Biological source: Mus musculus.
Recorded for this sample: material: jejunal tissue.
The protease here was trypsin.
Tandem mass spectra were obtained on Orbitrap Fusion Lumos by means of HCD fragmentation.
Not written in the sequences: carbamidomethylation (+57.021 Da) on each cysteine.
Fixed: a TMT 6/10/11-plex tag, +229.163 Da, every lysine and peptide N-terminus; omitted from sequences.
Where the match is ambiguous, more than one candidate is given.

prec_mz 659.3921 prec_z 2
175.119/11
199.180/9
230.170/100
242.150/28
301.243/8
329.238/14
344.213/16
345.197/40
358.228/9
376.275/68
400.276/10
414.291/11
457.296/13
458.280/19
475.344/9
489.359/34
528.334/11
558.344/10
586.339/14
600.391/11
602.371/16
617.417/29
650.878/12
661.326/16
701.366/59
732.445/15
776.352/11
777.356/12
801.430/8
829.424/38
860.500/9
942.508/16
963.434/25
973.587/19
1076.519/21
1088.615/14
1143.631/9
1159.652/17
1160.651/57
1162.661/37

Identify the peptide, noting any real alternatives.
#1 DLQDQLK, high, 99%

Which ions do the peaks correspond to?
- tag ion, 230.170
- internal LQ, 242.150
- b1, 345.197
- y1, 376.275
- b2, 458.280
- y2, 489.359
- a3, 558.344
- b3, 586.339
- y3-NH3, 600.391
- y3, 617.417
- precursor-NH3^2, 650.878
- b4, 701.366
- y4, 732.445
- a5, 801.430
- b5, 829.424
- y5, 860.500
- b6, 942.508
- y6, 973.587